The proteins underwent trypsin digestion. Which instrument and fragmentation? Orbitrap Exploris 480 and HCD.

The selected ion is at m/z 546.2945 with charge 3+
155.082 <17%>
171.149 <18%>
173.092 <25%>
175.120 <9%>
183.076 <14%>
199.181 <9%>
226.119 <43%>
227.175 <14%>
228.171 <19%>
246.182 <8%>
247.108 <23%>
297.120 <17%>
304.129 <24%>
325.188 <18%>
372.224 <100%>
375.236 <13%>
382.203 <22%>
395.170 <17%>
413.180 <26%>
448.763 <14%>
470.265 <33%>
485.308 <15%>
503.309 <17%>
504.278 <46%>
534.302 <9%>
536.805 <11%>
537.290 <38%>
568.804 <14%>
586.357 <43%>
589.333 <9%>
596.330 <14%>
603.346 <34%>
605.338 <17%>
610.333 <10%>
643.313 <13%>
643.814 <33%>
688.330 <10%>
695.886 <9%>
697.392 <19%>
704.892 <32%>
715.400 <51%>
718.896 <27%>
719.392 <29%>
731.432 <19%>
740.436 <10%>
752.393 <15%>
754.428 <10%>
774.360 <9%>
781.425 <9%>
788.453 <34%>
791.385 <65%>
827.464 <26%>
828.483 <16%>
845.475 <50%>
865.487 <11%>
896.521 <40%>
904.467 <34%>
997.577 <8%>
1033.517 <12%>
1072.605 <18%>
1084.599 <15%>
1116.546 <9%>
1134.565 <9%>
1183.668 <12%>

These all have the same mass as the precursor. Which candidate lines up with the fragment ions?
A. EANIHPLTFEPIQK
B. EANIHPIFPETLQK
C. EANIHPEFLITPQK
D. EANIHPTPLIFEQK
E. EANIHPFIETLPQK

E

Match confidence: 0.99
Peak annotations:
372.22,y3
485.31,y4
586.36,y5
715.40,y6
828.48,y7
1072.61,y9
536.81,y9^2
605.34,y10^2
718.90,y12^2
697.39,y6-H2O
596.33,y10-H2O^2
183.08,b2-H2O
297.12,b3-H2O
791.39,b7-H2O
904.47,b8-H2O
1033.52,b9-H2O
1134.57,b10-H2O
173.09,a2
719.39,y12^2+i